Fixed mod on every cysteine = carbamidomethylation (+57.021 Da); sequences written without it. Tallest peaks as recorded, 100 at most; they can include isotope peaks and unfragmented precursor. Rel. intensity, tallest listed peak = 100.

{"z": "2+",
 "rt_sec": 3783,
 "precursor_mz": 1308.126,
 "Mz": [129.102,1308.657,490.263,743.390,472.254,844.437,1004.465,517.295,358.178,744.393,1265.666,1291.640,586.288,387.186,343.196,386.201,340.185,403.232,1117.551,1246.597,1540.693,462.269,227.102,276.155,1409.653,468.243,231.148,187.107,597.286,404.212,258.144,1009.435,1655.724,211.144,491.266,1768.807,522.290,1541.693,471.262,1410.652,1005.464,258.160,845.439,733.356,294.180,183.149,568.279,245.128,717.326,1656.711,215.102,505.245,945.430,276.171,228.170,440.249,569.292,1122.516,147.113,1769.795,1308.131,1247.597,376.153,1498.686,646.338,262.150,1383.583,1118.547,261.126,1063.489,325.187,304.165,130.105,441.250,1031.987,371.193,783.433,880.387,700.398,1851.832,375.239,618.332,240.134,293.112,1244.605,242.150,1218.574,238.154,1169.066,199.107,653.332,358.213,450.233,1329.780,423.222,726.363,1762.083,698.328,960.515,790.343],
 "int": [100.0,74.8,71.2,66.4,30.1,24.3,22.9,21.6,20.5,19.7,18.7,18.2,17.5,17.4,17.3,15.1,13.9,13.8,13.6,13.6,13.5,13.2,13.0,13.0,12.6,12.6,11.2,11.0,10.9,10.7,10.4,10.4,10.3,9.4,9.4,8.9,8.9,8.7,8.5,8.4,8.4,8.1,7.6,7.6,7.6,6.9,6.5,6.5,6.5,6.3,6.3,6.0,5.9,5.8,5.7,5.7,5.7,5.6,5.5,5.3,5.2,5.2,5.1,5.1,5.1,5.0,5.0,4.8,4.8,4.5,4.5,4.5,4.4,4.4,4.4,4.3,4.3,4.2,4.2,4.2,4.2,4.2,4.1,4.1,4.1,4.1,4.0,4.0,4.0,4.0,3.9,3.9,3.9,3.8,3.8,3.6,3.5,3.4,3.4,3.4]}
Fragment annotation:
  129.10 y1-H2O
  490.26 b4
  743.39 y6
  472.25 b4-H2O
  844.44 y7
  1004.47 y8
  517.30 y4
  358.18 internal PLM[Oxidation]
  744.39 y6 iso1
  586.29 internal PLM[Oxidation]LD
  387.19 y3-NH3
  343.20 b3
  386.20 y3-H2O
  340.19 internal PEL
  1117.55 y9
  1246.60 y10
  1540.69 y12
  462.27 a4
  227.10 internal PE
  276.16 y2
  1409.65 y11
  468.24 internal PELQ
  187.11 a2
  597.29 internal PELQE
  404.21 y3
  258.14 y2-H2O
  1655.72 y13
  211.14 internal PL
  491.27 b4 iso1
  1768.81 y14
  1541.69 y12 iso1
  471.26 internal PLM[Oxidation]L
  1410.65 y11 iso1
  1005.46 y8 iso1
  845.44 y7 iso1
  183.15 internal PL-CO
  245.13 internal FP
  717.33 internal PLM[Oxidation]LDM
  215.10 b2
  505.25 internal FPLM[Oxidation]
  276.17 internal KF
  228.17 internal VK
  147.11 y1
  1769.80 y14 iso1
  1247.60 y10 iso1
  376.15 internal M[Oxidation]LD
  1498.69 b12
  646.34 y5
  1118.55 y9 iso1
  261.13 internal LM[Oxidation]
  1063.49 y17^2+
  325.19 b3-H2O
  130.11 y1-H2O iso1
  371.19 internal ELQ
  783.43 b7-CH4SO
  700.40 b6
  1851.83 y15-CH4SO
  375.24 internal VKF
  293.11 internal YE
  242.15 internal LQ
  199.11 internal TP
  358.21 internal FPL
  726.36 y6-NH3
  960.52 b8
Candidate peptides:
#1 DVKFPLM[Oxidation]LDMYELCTPELQEK [secure]
PTMs: oxidation on M7
Matched intensity: 74%
Backbone bonds with an ion: 18 of 20
From protein: Ubiquitin carboxyl-terminal hydrolase 14 (USP14, P54578)
Residues: 346-366
Observed mass: 2614.237 Da

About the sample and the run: The biological source of the sample is Homo sapiens. Conditions of this sample: clinical group: histologically normal; time: fetal; material: testis; extract: basic reversed-phase peptide fractionation; method: basic reversed-phase fractionation, LTQ Orbitrap Elite; fraction: 21. Digestion protease: trypsin. Peptide fragmentation: HCD.